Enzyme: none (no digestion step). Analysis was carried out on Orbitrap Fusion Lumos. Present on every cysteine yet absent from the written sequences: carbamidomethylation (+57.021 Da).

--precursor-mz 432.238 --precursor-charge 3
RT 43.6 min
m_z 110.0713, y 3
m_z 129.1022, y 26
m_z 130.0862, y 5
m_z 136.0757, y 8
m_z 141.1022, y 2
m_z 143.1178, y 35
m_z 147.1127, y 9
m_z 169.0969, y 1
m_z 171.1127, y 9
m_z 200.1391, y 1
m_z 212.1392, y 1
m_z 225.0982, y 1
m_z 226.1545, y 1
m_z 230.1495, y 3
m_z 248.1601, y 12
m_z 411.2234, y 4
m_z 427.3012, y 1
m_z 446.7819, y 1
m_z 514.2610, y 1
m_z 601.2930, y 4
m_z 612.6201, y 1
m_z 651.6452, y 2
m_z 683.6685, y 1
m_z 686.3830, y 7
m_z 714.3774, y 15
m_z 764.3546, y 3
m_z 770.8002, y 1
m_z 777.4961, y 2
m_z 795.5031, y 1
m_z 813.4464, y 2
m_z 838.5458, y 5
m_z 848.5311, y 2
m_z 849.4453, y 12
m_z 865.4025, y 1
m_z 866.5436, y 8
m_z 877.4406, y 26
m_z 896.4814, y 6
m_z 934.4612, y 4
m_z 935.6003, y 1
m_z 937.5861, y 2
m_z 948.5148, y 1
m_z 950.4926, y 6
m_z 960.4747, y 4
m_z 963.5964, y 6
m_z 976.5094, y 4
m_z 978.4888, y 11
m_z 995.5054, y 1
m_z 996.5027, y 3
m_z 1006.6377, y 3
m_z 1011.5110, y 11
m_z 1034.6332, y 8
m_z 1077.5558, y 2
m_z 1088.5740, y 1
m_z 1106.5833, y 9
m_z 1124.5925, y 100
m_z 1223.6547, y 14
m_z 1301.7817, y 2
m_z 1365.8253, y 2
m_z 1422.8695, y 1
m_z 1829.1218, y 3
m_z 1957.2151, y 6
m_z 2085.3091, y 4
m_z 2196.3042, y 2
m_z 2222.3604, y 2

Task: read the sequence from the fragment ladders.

Neutral precursor mass: 1293.692 Da, from m/z 432.238 at charge 3+.

y series read C-terminus first; origin at water plus a proton (19.018):
y1 147.1127: +128.0949 = K
y2 248.1601: +101.0474 = T
y3 411.2234: +163.0633 = Y
y? 896.4814: +485.2580 = a gap, not read here
y? 1011.5110: +115.0296 = D
y? 1124.5925: +113.0815 = L/I
y? 1223.6547: +99.0622 = V
From the last y ion to the whole peptide (MH+): 71.04 = A

Sequence with mass gaps: AVLD<485.2580>YTK. I and L are not distinguished.

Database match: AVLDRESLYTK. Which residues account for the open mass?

RESL accounts for the 485.2580 gap (calc. 485.260).
Peptide mass: 1293.693 Da (calculated).

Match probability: 99%
Ions assigned:
- 1124.5925: y9
- 143.1178: a2
- 129.1022: y1-H2O
- 1223.6547: y10
- 248.1601: y2
- 1011.5110: y8
- 1106.5833: y9-H2O
- 147.1127: y1
- 171.1127: b2
- 136.0757: immonium Y
- 896.4814: y7
- 130.0862: y1-NH3
- 411.2234: y3
- 230.1495: y2-H2O
- 514.2610: LDRE internal